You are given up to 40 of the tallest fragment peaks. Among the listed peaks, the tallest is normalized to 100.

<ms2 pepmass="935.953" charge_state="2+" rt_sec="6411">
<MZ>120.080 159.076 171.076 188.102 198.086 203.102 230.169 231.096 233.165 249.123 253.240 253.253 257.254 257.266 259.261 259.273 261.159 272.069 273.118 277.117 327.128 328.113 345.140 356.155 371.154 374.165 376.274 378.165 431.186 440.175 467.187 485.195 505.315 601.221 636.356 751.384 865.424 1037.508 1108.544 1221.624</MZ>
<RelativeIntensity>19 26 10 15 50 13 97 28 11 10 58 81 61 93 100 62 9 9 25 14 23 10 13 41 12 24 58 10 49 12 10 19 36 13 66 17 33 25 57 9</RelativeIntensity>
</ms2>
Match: SANTEFIATANDMEK[TMT6plex]
ID confidence: high
Theoretical neutral mass: 1869.8981 Da
Share of listed intensity explained: 45%
Bonds covered: 11 of 14
Source protein: VWFD domain-containing protein (MGAL_10B075027, A0A8B6DL53)
Location: 642-656
Annotation:
- 120.080: imm(F)
- 159.076: b2
- 230.169: cleaved tag
- 273.118: b3
- 327.128: int. NTE-H2O
- 345.140: int. NTE
- 356.155: b4-H2O
- 374.165: b4
- 376.274: y1
- 378.165: int. TEF
- 485.195: b5-H2O
- 505.315: y2
- 636.356: y3
- 751.384: y4
- 865.424: y5
- 1037.508: y7
- 1108.544: y8
- 1221.624: y9

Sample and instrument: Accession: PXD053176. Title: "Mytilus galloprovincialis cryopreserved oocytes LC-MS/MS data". Species: Mytilus galloprovincialis. Recorded for this sample: material: oocytes; multiplexed conditions: seawater control, DMSO 1.5 M, ethylene glycol 1.5 M, each cryoprotectant with flash freezing or monitored slow freezing; fraction: 1. The digesting enzyme was trypsin. What were the spectra measured on? LTQ Orbitrap Elite.